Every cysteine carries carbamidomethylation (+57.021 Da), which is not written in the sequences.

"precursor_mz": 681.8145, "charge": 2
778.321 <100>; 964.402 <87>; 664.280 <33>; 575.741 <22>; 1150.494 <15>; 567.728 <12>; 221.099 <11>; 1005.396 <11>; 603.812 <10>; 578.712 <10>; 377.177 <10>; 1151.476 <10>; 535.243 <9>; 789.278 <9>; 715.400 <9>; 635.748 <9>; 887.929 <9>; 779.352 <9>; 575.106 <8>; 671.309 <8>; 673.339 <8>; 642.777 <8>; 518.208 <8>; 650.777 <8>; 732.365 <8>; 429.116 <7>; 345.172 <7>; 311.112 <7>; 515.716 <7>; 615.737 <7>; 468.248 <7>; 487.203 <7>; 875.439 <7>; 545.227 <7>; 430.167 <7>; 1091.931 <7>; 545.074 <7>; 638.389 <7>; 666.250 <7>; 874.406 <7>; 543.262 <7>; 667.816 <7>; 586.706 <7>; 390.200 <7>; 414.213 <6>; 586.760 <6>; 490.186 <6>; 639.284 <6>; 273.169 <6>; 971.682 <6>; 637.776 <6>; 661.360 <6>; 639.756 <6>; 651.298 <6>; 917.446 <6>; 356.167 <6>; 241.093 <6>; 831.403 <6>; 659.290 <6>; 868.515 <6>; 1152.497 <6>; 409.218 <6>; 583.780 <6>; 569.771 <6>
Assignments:
377.177 → y3
535.243 → y5
664.280 → y6
778.321 → y7
964.402 → y8
1150.494 → y9
575.741 → y9^2
518.208 → y5-NH3
430.167 → int WNE
487.203 → int WWN
Top hit: VLWWNESADSR - very high
Molecular formula: C61H87N17O19
Precursor mass error: -16.1 ppm
Intensity explained: 43%
Neutral mass: 1361.614 Da
Cleavage: one end was not made by the enzyme

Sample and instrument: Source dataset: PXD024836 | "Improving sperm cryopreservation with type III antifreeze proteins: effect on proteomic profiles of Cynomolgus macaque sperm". Conditions of this sample: organism: Macaca fascicularis; material: sperm. Digested with trypsin. Analysis was carried out on timsTOF Pro.